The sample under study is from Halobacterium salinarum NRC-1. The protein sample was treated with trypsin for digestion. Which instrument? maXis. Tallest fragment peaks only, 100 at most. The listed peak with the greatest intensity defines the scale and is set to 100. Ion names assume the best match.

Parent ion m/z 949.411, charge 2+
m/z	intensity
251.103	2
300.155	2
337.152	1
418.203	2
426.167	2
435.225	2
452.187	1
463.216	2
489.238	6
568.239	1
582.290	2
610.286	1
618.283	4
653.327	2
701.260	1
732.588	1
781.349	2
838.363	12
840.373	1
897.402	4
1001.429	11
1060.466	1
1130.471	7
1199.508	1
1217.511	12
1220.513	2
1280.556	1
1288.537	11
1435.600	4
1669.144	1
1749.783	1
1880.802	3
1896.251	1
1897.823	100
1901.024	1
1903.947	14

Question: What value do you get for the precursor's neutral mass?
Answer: In daltons, 1896.807, from (m/z − 1.00728) × 2.

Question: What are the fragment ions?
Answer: 418.203 y4, 489.238 y5 +A, 618.283 y6 +E, 781.349 y7 +Y, 838.363 y8 +G, 1001.429 y9 +Y, 1130.471 y10 +E, 1217.511 y11 +S, 1288.537 y12 +A, 1435.600 y13 +F, 300.155 b3 +LAD, 463.216 b4 +Y, 610.286 b5 +F, 897.402 b8 +ASE, 1060.466 b9 +Y, 1280.556 b11 +GY, 1199.508 y11-H2O, 435.225 a4, 582.290 a5, 1897.823 p, 426.167 internal-DYF

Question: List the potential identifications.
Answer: LADYFASEYGYEAGGER
Conf.: high, 99%

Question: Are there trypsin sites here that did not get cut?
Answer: Missed cleavages: none.

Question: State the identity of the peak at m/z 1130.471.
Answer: m/z 1130.471 is y10: the last 10 residues (EYGYEAGGER), charge 1+.

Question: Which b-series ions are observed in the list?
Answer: b3, b4, b5, b8, b9 and b11.